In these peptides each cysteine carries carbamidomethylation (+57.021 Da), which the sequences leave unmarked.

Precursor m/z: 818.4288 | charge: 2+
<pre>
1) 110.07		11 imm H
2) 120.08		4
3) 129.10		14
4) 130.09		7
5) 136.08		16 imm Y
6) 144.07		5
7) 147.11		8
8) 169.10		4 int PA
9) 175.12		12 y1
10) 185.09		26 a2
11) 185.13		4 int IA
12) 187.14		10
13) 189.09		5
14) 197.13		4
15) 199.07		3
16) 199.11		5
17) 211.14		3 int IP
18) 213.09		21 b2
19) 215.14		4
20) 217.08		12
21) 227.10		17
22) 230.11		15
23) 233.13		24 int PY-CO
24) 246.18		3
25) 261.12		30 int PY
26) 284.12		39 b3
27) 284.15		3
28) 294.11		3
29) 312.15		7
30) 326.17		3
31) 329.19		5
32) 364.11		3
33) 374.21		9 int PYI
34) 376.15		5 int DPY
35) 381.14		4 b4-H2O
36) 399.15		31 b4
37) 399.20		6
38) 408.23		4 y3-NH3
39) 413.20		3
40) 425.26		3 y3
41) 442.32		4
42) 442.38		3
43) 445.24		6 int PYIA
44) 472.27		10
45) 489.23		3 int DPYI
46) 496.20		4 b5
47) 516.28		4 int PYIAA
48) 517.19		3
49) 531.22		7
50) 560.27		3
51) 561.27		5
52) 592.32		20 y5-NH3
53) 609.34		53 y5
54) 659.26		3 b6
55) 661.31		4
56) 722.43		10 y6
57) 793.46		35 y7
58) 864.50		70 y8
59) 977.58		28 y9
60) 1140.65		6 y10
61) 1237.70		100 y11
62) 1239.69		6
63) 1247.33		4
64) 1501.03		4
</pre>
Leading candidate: DPADPYIAAIPSHLR, probability 0.99
PTMs: none; Formula: C74H114N20O22; Theoretical neutral mass: 1634.8417 Da; Backbone bonds with an ion: 11 of 14; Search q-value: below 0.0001; Protein match: DUF5940 domain-containing protein (HMPREF9195_01244, A0AA87TGM3); Location: 34-48; Order taken from the database: D1-P2, P11-S12, H13-L14

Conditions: Experimental condition: material: cell pellet. The enzyme used for digestion was trypsin. For these measurements the instrument was Q Exactive.